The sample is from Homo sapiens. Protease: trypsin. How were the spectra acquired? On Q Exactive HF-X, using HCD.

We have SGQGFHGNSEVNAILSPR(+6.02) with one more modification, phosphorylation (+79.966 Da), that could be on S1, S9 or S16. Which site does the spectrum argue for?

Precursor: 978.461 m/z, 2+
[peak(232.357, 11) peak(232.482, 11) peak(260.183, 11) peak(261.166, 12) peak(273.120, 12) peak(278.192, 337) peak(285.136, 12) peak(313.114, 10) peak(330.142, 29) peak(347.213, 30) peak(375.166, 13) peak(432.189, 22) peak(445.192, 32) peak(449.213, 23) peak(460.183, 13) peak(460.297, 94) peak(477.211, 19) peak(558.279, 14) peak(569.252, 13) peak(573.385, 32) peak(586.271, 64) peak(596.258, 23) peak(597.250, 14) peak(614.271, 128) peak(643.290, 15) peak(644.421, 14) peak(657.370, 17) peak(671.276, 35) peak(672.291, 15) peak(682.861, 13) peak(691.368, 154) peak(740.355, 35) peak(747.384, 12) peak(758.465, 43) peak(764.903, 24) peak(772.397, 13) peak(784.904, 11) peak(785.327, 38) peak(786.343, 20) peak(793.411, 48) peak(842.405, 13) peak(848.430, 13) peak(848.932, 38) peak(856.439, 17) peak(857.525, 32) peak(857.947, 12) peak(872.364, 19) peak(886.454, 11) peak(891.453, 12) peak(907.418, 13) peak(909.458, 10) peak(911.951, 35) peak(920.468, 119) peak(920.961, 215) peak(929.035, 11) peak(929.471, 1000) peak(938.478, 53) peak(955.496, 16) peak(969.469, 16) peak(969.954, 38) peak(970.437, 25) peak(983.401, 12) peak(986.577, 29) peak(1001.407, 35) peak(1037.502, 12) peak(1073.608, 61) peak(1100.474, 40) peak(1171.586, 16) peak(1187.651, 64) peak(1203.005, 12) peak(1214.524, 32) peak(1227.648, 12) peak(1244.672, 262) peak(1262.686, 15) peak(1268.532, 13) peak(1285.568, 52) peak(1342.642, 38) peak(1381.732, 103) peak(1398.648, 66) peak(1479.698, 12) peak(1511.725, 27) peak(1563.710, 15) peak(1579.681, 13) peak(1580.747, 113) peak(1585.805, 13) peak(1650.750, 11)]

A modification at S16 accounts for b11 at 1100.474, b13 at 1285.568 and b14 at 1398.648, whereas one at S9 does not. The fragment evidence, b6 at 614.271, b13 at 1285.568 and b14 at 1398.648, agrees with S16 but not with S1. It sits on S16: SGQGFHGNSEVNAILS(+79.97)PR(+6.02).

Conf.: very strong
Annotation: 260.183: y2-H2O | 261.166: y2-NH3 | 273.120: b3 | 278.192: y2 | 285.136: int. FH | 313.114: b4-NH3 | 330.142: b4 | 347.213: y3-H3PO4 | 445.192: y3 | 449.213: a5 | 460.183: b5-NH3 | 460.297: y4-H3PO4 | 477.211: b5 | 558.279: y4 | 573.385: y5-H3PO4 | 586.271: a6 | 596.258: b6-H2O | 597.250: b6-NH3 | 614.271: b6 | 643.290: b13++ | 644.421: y6-H3PO4 | 691.368: y13-H3PO4++ | 740.355: y13++ | 758.465: y7-H3PO4 | 764.903: y14-H3PO4++ | 785.327: b8 | 793.411: y15-H3PO4++ | 842.405: y15++ | 856.439: y7 | 857.525: y8-H3PO4 | 872.364: b9 | 929.471: prec-H3PO4++ | 938.478: y8-NH3 | 955.496: y8 | 969.469: prec-H2O++ | 969.954: prec-NH3++ | 983.401: b10-H2O | 986.577: y9-H3PO4 | 1001.407: b10 | 1073.608: y10-H3PO4 | 1100.474: b11 | 1171.586: y10 | 1187.651: y11-H3PO4 | 1214.524: b12 | 1244.672: y12-H3PO4 | 1268.532: b13-NH3 | 1285.568: b13 | 1342.642: y12 | 1381.732: y13-H3PO4 | 1398.648: b14 | 1479.698: y13 | 1511.725: b15 | 1580.747: b16-H3PO4 | 1585.805: y15-H3PO4